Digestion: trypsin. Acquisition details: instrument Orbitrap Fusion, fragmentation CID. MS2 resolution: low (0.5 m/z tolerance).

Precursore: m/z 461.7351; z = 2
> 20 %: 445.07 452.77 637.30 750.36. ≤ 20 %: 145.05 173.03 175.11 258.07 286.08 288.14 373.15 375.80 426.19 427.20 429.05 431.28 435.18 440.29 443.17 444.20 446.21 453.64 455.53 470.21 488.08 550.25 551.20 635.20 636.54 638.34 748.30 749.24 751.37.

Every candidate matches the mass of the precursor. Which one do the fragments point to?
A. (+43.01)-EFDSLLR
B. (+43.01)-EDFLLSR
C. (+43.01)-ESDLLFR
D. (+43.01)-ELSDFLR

D
Matched b and y ions by option: 9 for A, 9 for B, 7 for C and 13 for D.

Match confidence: strong
Labelled peaks: 175.11: y1, 288.14: y2, 435.18: y3, 550.25: y4, 637.30: y5, 750.36: y6, 173.03: b1, 286.08: b2, 373.15: b3, 488.08: b4, 635.20: b5, 748.30: b6, 145.05: a1, 258.07: a2, 452.77: prec-H2O²⁺, 551.20: y4+i, 638.34: y5+i, 749.24: b6+i, 751.37: y6+i